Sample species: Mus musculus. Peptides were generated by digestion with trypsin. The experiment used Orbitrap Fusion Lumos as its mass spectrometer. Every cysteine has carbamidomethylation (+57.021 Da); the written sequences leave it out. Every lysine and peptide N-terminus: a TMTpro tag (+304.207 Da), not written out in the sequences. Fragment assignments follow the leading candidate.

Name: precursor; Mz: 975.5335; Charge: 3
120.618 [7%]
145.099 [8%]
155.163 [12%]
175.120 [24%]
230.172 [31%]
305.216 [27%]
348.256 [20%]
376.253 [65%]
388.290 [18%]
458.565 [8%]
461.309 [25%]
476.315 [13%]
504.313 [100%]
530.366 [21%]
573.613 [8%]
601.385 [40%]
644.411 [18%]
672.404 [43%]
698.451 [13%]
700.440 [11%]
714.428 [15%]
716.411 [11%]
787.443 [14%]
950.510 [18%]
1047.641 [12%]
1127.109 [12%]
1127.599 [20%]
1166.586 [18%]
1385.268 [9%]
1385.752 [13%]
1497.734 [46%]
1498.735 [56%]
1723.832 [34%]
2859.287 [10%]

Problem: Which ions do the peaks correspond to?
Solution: y1 +R (175.120), y6 (716.411), y7 +A (787.443), y8 +Y (950.510), y10 +SE (1166.586), y13 +PSF (1497.734), y15 +PE (1723.832), y17(2+) +PK (1127.109), b1 +A (376.253), b2 +Q (504.313), b4 +PA (672.404), b6(2+) +PK (601.385), b8(2+) +PE (714.428), a1 (348.256), a2 (476.315), a4 (644.411), int PK (530.366), int PAPK (698.451), cleaved tag (305.216), y13 M+1 (1498.735)

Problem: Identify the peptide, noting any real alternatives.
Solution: AQPAPKPEPSFSEYASVQVQR (secure, 99%)

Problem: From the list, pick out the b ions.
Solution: b1, b2, b4, b6 and b8.

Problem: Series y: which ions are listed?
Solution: y1, y6, y7, y8, y10, y13, y15 and y17.

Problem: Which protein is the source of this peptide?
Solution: Tyrosine-protein phosphatase non-receptor type substrate 1 (Sirpa, P97797), residues 492 to 512 (shared; other genes: 1).